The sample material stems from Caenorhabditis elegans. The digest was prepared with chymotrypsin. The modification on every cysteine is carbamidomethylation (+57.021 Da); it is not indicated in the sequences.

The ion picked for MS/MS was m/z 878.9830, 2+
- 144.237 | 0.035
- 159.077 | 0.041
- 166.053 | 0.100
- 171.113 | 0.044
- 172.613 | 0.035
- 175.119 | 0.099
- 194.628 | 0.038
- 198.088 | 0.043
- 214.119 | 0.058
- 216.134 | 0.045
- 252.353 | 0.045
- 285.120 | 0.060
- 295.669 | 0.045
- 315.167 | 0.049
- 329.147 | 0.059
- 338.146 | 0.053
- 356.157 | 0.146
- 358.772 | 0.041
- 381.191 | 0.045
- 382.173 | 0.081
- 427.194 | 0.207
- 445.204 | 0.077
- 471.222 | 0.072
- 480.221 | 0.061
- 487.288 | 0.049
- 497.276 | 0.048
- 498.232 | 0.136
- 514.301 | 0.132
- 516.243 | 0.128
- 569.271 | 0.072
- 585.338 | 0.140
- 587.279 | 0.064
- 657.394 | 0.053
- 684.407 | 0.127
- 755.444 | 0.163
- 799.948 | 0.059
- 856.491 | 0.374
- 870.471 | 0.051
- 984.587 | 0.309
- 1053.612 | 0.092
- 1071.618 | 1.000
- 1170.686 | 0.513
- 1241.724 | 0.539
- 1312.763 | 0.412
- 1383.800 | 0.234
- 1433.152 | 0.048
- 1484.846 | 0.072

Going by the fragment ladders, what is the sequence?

Precursor m/z = 878.9830, charge = 2+, neutral mass = 1755.951 Da.

y-ion series, C-terminus onward, starting at 19.018 (water plus a proton):
y1 175.119: +156.101 = R
y 514.301: +339.182 = a stretch that the mass alone does not identify
y 585.338: +71.037 = A
y 684.407: +99.069 = V
y 755.444: +71.037 = A
y 856.491: +101.047 = T
y 984.587: +128.096 = K
y 1071.618: +87.031 = S
y 1170.686: +99.068 = V
y 1241.724: +71.038 = A
y 1312.763: +71.039 = A
y 1383.800: +71.037 = A
y 1484.846: +101.046 = T
Taking the last y ion from MH+ leaves 272.11 = a stretch that the mass alone does not identify

b ions: N-terminus first, starting mass one proton (1.007):
b2 159.077: +158.070 = perhaps A + S, or G + T (order unknown)
b 445.204: +286.127 = a stretch that the mass alone does not identify
b 516.243: +71.039 = A
b 587.279: +71.036 = A

Joining the ladders at b 159.077 and y 1484.846: 114.04 = maybe N, or G + G

Together the steps give [158.070 Da][114.04 Da]TAAAVSKTAVA[339.182 Da]R, with each open stretch written as its mass.

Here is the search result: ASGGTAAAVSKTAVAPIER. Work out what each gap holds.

The gap of 158.070 is AS, calculated 158.069.
The gap of 114.04 is GG, calculated 114.043.
The gap of 339.182 is PIE, calculated 339.179.
Peptide mass: 1755.948 Da (calculated).

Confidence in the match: near certain
Fragment assignments: 175.119: y1, 514.301: y4, 585.338: y5, 684.407: y6, 755.444: y7, 856.491: y8, 984.587: y9, 1071.618: y10, 1170.686: y11, 1241.724: y12, 1312.763: y13, 1383.800: y14, 1484.846: y15, 799.948: y17^2, 159.077: b2, 445.204: b6, 516.243: b7, 587.279: b8, 497.276: y4-17, 1053.612: y10-18, 198.088: b3-18, 356.157: b5-18, 427.194: b6-18, 498.232: b7-18, 569.271: b8-18, 870.471: parent-17^2, 171.113: int(AV), 214.119: int(AAA), 216.134: int(SK), 315.167: int(TAAA)